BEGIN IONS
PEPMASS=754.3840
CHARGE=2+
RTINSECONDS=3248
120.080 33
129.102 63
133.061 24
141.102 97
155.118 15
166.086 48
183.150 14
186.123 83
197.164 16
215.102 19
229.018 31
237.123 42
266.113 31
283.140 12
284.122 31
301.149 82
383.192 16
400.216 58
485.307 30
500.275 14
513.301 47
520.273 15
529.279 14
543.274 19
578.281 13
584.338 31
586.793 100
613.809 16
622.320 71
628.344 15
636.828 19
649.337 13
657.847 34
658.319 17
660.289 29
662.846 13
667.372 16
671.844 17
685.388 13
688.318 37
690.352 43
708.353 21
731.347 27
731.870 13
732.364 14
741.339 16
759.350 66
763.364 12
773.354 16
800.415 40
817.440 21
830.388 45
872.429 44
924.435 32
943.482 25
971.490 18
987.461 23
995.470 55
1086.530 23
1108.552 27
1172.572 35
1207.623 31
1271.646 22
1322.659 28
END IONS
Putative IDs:
  [+57.0215]-KDVIATDKEDVAF - 0.80
  K[+57.0215]DVIATDKEDVAF - 0.05
Localization is not certain.
From protein: Malate dehydrogenase, cytoplasmic (MDH1, P40925)
Taxon: Homo sapiens
Fragment annotation (first sequence): {"b10^2": 586.793, "b1": 186.123, "b2": 301.149, "b3": 400.216, "y9": 995.470, "y1": 166.086, "b4": 513.301, "y6-H2O": 690.352, "y2": 237.123, "b7": 800.415, "b10": 1172.572, "F immonium": 120.080, "y8": 924.435, "b2-NH3": 284.122, "y11": 1207.623, "b5": 584.338, "a4": 485.307, "y12": 1322.659, "y10": 1108.552, "b11": 1271.646, "y6": 708.353, "int(DV)": 215.102, "b12^2": 671.844, "b3-NH3": 383.192, "b6-H2O": 667.372, "b9-H2O^2": 520.273, "b9^2": 529.279, "b6": 685.388, "b12-H2O^2": 662.846, "b10-NH3^2": 578.281, "b2-H2O": 283.140}

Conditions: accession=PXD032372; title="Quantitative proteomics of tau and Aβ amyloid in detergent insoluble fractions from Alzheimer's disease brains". Material from Homo sapiens was analysed. Conditions of this sample: material: frontal cortex; clinical group: Alzheimer's disease. The peptides result from digestion with Lys-N. Fragmentation: HCD; instrument: Orbitrap Eclipse.